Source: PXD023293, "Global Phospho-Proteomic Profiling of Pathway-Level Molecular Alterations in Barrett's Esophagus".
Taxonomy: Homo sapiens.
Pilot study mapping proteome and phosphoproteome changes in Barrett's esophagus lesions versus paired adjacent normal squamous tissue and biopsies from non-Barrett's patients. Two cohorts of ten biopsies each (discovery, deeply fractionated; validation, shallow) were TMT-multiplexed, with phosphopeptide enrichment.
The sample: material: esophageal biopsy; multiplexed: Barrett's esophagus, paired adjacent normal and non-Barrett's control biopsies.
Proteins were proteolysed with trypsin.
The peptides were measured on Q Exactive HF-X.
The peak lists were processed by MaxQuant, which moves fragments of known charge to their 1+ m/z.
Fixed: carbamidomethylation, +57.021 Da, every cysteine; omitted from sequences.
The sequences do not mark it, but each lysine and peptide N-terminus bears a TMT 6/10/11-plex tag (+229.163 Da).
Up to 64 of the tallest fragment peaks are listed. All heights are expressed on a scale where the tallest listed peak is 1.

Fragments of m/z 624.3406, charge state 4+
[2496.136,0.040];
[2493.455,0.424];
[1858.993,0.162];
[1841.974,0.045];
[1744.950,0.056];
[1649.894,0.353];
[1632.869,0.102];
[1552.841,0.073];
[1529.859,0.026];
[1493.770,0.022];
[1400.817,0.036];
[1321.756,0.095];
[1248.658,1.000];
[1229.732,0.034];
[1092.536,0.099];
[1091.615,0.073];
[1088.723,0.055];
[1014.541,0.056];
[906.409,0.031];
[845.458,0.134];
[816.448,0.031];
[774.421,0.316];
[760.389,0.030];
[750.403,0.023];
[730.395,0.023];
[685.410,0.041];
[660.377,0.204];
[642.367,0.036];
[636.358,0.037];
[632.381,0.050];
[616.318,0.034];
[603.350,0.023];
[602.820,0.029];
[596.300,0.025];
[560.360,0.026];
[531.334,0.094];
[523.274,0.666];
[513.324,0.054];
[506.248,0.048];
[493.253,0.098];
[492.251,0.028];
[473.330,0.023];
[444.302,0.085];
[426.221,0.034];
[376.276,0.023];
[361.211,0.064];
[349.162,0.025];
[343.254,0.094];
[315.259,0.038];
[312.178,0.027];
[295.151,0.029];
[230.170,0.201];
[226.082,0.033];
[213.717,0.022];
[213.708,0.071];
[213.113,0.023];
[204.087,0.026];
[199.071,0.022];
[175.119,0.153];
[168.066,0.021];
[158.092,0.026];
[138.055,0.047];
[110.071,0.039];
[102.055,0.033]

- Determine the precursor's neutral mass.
  Take the m/z, subtract 1.00728, multiply what remains by 4, and you get 2493.333 Da.

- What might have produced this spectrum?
  ITSENAPTKETNNIPNHR (firm, 99%)

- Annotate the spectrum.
  175.119: y(1); 312.178: y(2); 426.221: y(3); 523.274: y(4); 636.358: y(5); 750.403: y(6); 1552.841: y(11); 1649.894: y(12); 343.254: b(1); 444.302: b(2); 531.334: b(3); 660.377: b(4); 774.421: b(5); 845.458: b(6); 1400.817: b(9); 1529.859: b(10); 1744.950: b(12); 1858.993: b(13); 158.092: y(1)-17; 295.151: y(2)-17; 506.248: y(4)-17; 1632.869: y(12)-17; 816.448: y(12)-18^2; 513.324: b(3)-18; 642.367: b(4)-18; 1841.974: b(13)-17; 315.259: a(1); 632.381: a(4); 349.162: internal PNH; 685.410: internal PTKE; 102.055: Imm-E; 110.071: Imm-H; 230.170: cleaved tag

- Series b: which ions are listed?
  b1, b2, b3, b4, b5, b6, b9, b10, b12 and b13.